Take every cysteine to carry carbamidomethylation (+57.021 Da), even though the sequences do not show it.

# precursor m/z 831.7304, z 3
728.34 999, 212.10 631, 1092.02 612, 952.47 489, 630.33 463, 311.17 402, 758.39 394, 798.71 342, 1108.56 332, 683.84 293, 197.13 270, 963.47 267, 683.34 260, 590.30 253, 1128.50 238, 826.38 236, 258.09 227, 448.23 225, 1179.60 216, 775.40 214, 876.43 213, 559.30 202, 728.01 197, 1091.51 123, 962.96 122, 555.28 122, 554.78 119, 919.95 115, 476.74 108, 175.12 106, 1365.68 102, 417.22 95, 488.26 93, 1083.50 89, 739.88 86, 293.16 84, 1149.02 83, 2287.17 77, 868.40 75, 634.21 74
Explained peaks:
y1 +R: 175.12
y5: 417.22
y6 +A: 488.26
y7 +A: 559.30
y8 +A: 630.33
y9 +Q: 758.39
y10²⁺ +H: 448.23
y11 +G: 952.47
y11²⁺: 476.74
y13 +GV: 1108.56
y13²⁺: 554.78
y14 +A: 1179.60
y14²⁺: 590.30
y15 +W: 1365.68
y15²⁺: 683.34
y16²⁺ +I: 739.88
y17²⁺ +A: 775.40
y19²⁺ +SN[Deamidated]: 876.43
y20²⁺ +S: 919.95
y21²⁺ +S: 963.47
y23²⁺ +PC: 1092.02
y24²⁺ +N: 1149.02
y25³⁺ +P: 798.71
b2 +VP: 197.13
b3 +N: 311.17
b11: 1128.50
b17²⁺: 868.40
y23-NH3²⁺: 1083.50
b3-H2O: 293.16
internal PN: 212.10
internal PC: 258.09
internal PCSSSN[Deamidated]: 634.21
y13²⁺+i: 555.28
y15²⁺+i: 683.84
Proposed peptide: VPNPCSSSN[Deamidated]AIWAGVGHQAAAGGGAR
How sure: 98%
Modified residues: deamidation on N9
Chemical formula: C104H161N35O35S
Monoisotopic mass: 2492.1615 Da
Precursor mass error: +3.2 ppm
From protein: Temptin Cys/Cys disulfide domain-containing protein (TRIADDRAFT_38448, B3SBA7)
Location: 36-61
Observed mass: 2492.169 Da

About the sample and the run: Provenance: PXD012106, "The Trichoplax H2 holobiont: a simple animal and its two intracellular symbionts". Sample organism: Trichoplax sp. H2. Conditions of this sample: material: whole animals. Peptides were produced with trypsin as the protease. These are HCD spectra acquired on Q Exactive.